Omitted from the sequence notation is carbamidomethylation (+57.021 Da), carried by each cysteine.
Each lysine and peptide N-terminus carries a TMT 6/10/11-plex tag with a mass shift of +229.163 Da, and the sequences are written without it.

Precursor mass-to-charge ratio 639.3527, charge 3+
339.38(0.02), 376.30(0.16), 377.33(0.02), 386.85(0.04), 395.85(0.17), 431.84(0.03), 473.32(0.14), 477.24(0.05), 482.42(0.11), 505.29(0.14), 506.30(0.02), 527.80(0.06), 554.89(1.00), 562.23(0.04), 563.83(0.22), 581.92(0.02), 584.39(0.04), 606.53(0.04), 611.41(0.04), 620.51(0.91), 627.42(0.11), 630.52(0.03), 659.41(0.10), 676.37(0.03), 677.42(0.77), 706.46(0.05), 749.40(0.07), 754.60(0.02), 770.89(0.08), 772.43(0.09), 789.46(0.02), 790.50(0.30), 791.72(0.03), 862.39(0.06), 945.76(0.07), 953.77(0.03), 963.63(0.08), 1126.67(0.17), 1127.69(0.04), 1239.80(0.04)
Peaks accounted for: 376.30 y_1, 505.29 y_2, 677.42 y_4, 339.38 y_4++, 790.50 y_5, 395.85 y_5++, 477.24 y_6++, 527.80 y_7++, 584.39 y_8++, 749.40 b_5, 862.39 b_6, 431.84 b_6++, 963.63 b_7, 482.42 b_7++, 1126.67 b_8, 563.83 b_8++, 1239.80 b_9, 620.51 b_9++, 706.46 b_11++, 659.41 y_4-H2O, 772.43 y_5-H2O, 473.32 b_7-H2O++, 554.89 b_8-H2O++, 611.41 b_9-H2O++, 377.33 y_1 13C, 506.30 y_2 13C, 1127.69 b_8 13C
Peptide candidates:
1. EGYGILTYIN(+0.98)GEK - 0.98
Mods: deamidation on N10; Monoisotopic mass: 1915.0344 Da; Mass error: +1.0 ppm; Share of listed intensity explained: 90%; Cleavages seen: 7 of 12; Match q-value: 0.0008; From protein: Phosphatidylinositol-4-phosphate 5-kinase (PAPYR_4355, A0ABQ8UMC9); Protein positions: 192-204; Protein's organism: Paratrimastix pyriformis; Stretches of unproven order: E1-I5, N10-G11

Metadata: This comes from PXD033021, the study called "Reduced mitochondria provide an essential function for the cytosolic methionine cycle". Material from Paratrimastix pyriformis was analysed. Sample conditions: material: cells; tmt channels: differential centrifugation subcellular fractions (LOPIT). The peptides result from digestion with trypsin. Acquisition: CID on Orbitrap Fusion. Fragment masses are of low resolution, good to about 0.5 m/z.